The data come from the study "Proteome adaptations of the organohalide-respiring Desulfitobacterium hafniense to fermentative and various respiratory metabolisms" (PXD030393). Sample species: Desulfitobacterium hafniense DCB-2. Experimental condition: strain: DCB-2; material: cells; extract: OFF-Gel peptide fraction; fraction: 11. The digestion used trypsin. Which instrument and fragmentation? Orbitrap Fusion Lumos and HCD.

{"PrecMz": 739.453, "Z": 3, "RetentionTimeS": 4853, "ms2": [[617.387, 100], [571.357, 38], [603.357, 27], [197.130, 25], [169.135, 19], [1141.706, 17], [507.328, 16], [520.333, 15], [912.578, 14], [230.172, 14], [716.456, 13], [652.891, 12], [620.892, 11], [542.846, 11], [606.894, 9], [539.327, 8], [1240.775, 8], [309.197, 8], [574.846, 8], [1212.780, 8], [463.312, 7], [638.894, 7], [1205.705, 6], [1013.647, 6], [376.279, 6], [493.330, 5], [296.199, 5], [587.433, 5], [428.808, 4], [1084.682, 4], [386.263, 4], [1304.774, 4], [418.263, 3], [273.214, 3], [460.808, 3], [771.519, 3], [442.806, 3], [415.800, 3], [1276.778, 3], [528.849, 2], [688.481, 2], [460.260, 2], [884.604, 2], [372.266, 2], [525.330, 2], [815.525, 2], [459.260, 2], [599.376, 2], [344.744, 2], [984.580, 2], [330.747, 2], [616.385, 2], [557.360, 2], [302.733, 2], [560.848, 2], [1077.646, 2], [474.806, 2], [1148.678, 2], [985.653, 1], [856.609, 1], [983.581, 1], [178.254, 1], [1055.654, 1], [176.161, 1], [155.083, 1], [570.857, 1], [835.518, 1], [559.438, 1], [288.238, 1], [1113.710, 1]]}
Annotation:
376.279: y1 +K[+229.1629]
463.312: y2 +S
520.333: y3 +G
617.387: y4 +P
309.197: y4²⁺
716.456: y5 +V
815.525: y6 +V
912.578: y7 +P
587.433: b1 +[+229.1629]-K[+229.1629]
688.481: b2 +T
344.744: b2²⁺
835.518: b3 +M[+15.9949]
418.263: b3²⁺
474.806: b4²⁺ +I
1077.646: b5 +E
539.327: b5²⁺
1148.678: b6 +A
574.846: b6²⁺
1205.705: b7 +G
603.357: b7²⁺
1304.774: b8 +V
652.891: b8²⁺
599.376: y4-H2O
771.519: b3-CH4SO
884.604: b4-CH4SO
1013.647: b5-CH4SO
1084.682: b6-CH4SO
1141.706: b7-CH4SO
1240.775: b8-CH4SO
559.438: a1
1276.778: a8
155.083: int PG
169.135: int VP-CO
197.130: int VP
296.199: int VPV
230.172: whole tag
Best match: [+229.1629]-K[+229.1629]TM[+15.9949]IEAGVPVVPGSK[+229.1629] (firm)
Modifications: a TMT 6/10/11-plex tag on the N-terminus, a TMT 6/10/11-plex tag on K1, oxidation on M3 and a TMT 6/10/11-plex tag on K15 | Chemical formula: C91[13C]12H177N20[15N]3O27S | Calculated monoisotopic mass: 2215.3219 Da | Share of listed intensity explained: 69% | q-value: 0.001 | Protein match: Biotin carboxylase (Dhaf_3507, B8FQ64) | Precursor neutral mass: 2215.337 Da | Stretches of unproven order: none